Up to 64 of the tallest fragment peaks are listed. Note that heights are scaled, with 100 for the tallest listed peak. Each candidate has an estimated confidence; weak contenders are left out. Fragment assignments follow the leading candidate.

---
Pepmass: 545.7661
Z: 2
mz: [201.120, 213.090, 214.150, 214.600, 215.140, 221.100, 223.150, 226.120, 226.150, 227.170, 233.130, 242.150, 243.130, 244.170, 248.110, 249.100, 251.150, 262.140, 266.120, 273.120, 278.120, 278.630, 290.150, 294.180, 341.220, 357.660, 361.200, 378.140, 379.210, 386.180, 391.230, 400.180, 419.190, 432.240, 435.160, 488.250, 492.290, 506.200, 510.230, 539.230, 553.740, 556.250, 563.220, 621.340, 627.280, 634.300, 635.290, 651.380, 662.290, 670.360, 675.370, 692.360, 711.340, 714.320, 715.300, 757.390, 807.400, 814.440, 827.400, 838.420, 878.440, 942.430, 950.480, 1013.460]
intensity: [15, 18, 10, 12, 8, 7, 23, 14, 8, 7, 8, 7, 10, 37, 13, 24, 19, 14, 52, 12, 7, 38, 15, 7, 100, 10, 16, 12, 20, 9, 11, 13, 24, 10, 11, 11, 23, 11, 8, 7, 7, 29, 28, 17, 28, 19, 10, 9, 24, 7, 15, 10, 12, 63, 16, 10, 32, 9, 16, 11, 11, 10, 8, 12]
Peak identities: 244.170 [y2 +PK] | 341.220 [y3 +P] | 878.440 [y7] | 488.250 [y8 2+ +P] | 213.090 [b2 +DP]
Proposed peptide: DPYNM(ox)LPPK (confidence 95%)
Modifications: oxidation on M5
Molecular formula: C49H75N11O15S
Calculated monoisotopic mass: 1089.5165 Da
Mass error: +1.1 ppm
Intensity explained: 16%
Backbone bonds with an ion: 4 of 8
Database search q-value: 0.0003
From protein: Cytochrome c oxidase subunit 5B, mitochondrial (Cox5b, P12075)
Protein positions: 60-68
Taxon: Rattus norvegicus
Neutral mass: 1089.518 Da

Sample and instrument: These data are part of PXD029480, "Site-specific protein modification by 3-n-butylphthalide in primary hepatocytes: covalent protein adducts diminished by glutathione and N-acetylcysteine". Biological source: Rattus norvegicus. enzyme=trypsin. The instrument used was Q Exactive HF-X.